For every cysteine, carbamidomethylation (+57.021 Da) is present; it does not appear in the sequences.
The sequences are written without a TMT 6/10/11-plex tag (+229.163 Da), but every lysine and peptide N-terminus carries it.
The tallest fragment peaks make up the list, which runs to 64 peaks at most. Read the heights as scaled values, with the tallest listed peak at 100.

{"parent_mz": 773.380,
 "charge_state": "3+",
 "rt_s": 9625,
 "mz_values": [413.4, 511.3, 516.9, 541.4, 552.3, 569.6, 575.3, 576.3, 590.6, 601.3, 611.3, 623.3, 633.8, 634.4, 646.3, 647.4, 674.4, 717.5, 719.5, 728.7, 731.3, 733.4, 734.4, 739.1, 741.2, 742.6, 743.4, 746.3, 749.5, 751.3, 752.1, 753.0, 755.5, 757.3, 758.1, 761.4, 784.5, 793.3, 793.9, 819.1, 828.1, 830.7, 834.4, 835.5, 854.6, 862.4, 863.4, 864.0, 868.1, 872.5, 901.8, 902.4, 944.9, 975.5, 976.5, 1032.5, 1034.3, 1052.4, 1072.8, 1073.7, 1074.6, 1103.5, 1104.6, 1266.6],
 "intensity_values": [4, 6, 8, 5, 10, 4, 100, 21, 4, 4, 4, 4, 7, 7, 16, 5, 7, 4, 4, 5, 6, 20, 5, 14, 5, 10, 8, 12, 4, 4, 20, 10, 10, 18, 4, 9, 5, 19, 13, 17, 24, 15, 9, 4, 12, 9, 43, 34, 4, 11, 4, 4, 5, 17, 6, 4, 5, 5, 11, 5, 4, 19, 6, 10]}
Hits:
#1 DITDTSIGAYW[+31.9898]TSAP[+15.9949]GMVR [likely]
#2 DITDTSIGAYW[+31.9898]TSAPGM[+15.9949]VR [unlikely]
From protein: Collagen alpha-1(XII) chain (Col12a1, Q60847)
Taxon: Mus musculus
What each peak is (top candidate): 516.9 = b8 2+; 541.4 = b3-H2O; 552.3 = b9 2+; 575.3 = y5; 576.3 = y5 13C; 646.3 = y6; 647.4 = y6 13C; 674.4 = b4; 733.4 = y7; 734.4 = y7 13C; 757.3 = b5-H2O; 758.1 = b5-H2O 13C; 784.5 = b12-H2O 2+; 793.3 = b12 2+; 828.1 = b13-H2O 2+; 834.4 = y8; 835.5 = y8 13C; 862.4 = b6; 863.4 = b14-H2O 2+; 872.5 = b14 2+; 975.5 = b7; 976.5 = b7 13C; 1032.5 = b8; 1052.4 = y9; 1072.8 = b18 2+; 1103.5 = b9; 1104.6 = b9 13C; 1266.6 = b10

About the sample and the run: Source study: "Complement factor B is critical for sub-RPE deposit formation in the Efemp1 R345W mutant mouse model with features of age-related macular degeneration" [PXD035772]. Source species: Mus musculus. The peptides result from digestion with trypsin. For these measurements the instrument was Orbitrap Fusion Lumos and fragmentation was done by CID. Fragment tolerance: 0.5 m/z.